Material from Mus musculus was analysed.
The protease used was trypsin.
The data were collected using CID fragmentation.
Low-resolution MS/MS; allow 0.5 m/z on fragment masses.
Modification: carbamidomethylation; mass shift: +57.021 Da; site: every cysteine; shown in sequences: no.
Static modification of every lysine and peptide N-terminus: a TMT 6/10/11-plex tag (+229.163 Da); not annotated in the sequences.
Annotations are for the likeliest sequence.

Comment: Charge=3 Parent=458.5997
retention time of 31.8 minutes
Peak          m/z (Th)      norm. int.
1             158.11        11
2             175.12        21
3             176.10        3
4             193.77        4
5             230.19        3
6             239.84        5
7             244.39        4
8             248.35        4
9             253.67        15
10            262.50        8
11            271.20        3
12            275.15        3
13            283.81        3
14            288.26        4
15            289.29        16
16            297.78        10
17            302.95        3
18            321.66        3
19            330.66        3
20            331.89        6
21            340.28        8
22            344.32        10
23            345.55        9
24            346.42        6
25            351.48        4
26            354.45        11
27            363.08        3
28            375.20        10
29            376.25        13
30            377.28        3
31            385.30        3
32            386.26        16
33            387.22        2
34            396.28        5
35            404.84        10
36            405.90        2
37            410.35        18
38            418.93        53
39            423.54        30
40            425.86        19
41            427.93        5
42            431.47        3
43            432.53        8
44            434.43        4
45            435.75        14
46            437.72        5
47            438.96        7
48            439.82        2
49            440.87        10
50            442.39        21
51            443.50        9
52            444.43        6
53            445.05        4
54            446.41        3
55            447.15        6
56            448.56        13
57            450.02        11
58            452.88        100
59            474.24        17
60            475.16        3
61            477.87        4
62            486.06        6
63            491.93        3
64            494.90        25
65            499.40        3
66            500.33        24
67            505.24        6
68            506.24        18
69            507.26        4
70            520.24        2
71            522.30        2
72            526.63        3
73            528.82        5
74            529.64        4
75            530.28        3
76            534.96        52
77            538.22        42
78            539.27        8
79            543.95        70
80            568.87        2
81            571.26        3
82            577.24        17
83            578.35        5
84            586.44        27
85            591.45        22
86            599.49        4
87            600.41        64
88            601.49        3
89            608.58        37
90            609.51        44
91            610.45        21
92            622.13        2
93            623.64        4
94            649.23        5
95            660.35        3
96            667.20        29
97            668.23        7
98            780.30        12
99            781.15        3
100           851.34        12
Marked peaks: [(175.12, "y1 +R"), (288.26, "y2 +L"), (375.20, "y3 +S"), (538.22, "y4 +Y"), (667.20, "y5 +E"), (780.30, "y6 +L"), (851.34, "y7 +A"), (494.90, "y8²⁺ +H"), (386.26, "b1 +R"), (297.78, "b3²⁺ +HA"), (354.45, "b4²⁺ +L"), (418.93, "b5²⁺ +E"), (500.33, "b6²⁺ +Y"), (543.95, "b7²⁺ +S"), (600.41, "b8²⁺ +L"), (158.11, "y1-NH3"), (506.24, "b2-NH3"), (577.24, "b3-NH3"), (534.96, "b7-H2O²⁺"), (591.45, "b8-H2O²⁺"), (452.88, "precursor-H2O³⁺"), (387.22, "b1 iso1"), (507.26, "b2-NH3 iso1"), (539.27, "y4 iso1"), (578.35, "b3-NH3 iso1"), (668.23, "y5 iso1"), (781.15, "y6 iso1")]
Peptide candidates:
#1 RHALEYSLR | firm, 99%
Modified residues: only the fixed ones; Molecular formula: C58[13C]4H101N18[15N]O16; Mass error: -0.4 ppm; Share of listed intensity explained: 53%; Bonds covered: 8 of 8; Organism: Mus musculus; Order taken from the database: none